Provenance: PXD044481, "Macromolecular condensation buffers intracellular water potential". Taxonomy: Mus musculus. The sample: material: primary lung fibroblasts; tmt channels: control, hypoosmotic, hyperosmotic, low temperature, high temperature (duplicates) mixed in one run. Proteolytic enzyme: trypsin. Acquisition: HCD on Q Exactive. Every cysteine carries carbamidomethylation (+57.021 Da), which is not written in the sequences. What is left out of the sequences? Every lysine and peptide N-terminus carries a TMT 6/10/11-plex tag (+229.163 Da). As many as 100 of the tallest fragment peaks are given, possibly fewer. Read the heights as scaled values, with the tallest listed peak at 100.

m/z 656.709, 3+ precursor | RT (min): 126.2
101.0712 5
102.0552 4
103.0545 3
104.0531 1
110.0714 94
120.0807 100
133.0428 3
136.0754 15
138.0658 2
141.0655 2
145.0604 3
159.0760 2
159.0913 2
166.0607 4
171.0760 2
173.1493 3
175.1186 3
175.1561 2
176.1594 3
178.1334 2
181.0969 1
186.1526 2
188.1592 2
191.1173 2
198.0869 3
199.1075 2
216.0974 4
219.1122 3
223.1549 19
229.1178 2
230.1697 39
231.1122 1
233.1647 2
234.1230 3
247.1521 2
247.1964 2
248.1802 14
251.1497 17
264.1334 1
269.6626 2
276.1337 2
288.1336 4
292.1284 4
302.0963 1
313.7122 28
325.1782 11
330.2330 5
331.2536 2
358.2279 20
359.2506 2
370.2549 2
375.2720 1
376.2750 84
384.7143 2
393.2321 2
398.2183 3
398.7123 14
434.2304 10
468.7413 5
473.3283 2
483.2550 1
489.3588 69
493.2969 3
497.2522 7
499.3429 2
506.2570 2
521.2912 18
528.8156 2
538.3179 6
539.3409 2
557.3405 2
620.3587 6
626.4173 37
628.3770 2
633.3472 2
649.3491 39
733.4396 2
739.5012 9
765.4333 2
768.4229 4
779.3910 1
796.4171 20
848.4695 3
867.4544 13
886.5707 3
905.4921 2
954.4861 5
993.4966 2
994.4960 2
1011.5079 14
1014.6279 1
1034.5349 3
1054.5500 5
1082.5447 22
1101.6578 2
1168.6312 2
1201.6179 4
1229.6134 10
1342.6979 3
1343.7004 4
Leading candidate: QYQFASGAFLHIK
P(correct): 0.99
Lower-ranked matches: none
Calculated monoisotopic mass: 1967.1035 Da
Bonds covered: 12 of 12
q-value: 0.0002
Protein match: Programmed cell death 6-interacting protein (Pdcd6ip, Q9WU78)
Residues: 152-164
Organism: Mus musculus
Measured neutral mass: 1967.105 Da
Fragment matches: 101.0712 (Imm-Q); 110.0714 (Imm-H); 120.0807 (Imm-F); 136.0754 (Imm-Y); 141.0655 (internal AS-H2O); 145.0604 (internal SG); 159.0760 (internal AS); 191.1173 (internal FA-CO); 198.0869 (internal ASG-H2O); 216.0974 (internal ASG); 219.1122 (internal FA); 223.1549 (internal LH-CO); 230.1697 (intact tag); 251.1497 (internal LH); 264.1334 (internal YQ-CO); 276.1337 (internal QF); 292.1284 (internal YQ); 313.7122 (y3(2+)); 330.2330 (a1); 358.2279 (b1); 359.2506 (y1-NH3); 370.2549 (y4(2+)); 376.2750 (y1); 398.2183 (internal FLH); 489.3588 (y2); 493.2969 (a2); 521.2912 (b2); 626.4173 (y3); 649.3491 (b3); 739.5012 (y4); 768.4229 (a4); 779.3910 (b4-NH3); 796.4171 (b4); 867.4544 (b5); 886.5707 (y5); 954.4861 (b6); 993.4966 (b7-H2O); 994.4960 (b7-H2O 13C); 1011.5079 (b7); 1014.6279 (y7); 1054.5500 (a8); 1082.5447 (b8); 1101.6578 (y8); 1201.6179 (a9); 1229.6134 (b9); 1342.6979 (b10); 1343.7004 (b10 13C)